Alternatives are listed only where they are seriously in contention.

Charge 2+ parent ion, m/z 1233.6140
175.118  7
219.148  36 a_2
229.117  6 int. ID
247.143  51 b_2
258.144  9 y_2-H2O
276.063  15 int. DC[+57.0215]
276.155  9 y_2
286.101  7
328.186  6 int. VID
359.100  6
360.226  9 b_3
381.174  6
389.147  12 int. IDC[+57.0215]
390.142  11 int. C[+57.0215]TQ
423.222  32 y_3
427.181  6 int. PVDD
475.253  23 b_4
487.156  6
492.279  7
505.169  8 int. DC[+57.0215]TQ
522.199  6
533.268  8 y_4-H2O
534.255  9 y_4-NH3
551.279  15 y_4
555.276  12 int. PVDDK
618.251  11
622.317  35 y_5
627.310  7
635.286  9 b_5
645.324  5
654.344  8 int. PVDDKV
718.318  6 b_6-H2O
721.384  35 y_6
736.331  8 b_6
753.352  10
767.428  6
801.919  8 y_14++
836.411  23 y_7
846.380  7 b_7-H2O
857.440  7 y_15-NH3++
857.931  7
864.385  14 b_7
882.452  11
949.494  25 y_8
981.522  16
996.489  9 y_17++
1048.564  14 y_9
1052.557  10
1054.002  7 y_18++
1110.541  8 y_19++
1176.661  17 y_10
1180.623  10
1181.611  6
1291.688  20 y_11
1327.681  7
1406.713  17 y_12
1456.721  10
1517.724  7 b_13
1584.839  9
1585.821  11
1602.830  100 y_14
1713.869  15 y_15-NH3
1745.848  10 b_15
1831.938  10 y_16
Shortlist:
1. FVIDC[+57.0215]TQPVDDKVLDVAQFEK (0.99)
Molecular formula: C110H172N26O36S; Error: -0.6 ppm; Matched intensity: 79%; Backbone bonds with an ion: 17 of 20; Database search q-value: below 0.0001; Protein: Large ribosomal subunit protein eL22 (PTTT1_LOCUS20354, A0A8J9S5Z7); Residues: 10-30

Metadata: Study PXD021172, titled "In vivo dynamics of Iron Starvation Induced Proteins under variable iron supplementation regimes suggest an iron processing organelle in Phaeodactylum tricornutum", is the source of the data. The sample under study is from Phaeodactylum tricornutum. The study follows the in vivo localisation of fluorescently tagged iron starvation induced proteins in the diatom Phaeodactylum tricornutum under different iron sources and iron status. A global proteomic analysis compared iron-deficient cells with iron-deficient cells exposed to the siderophore-analogue gallium-desferrichrome (Ga(III)-DFCH) to identify cellular responses to siderophores. Sample details: material: cells. The protein sample was treated with trypsin for digestion. Note that the instrument was Q Exactive Plus.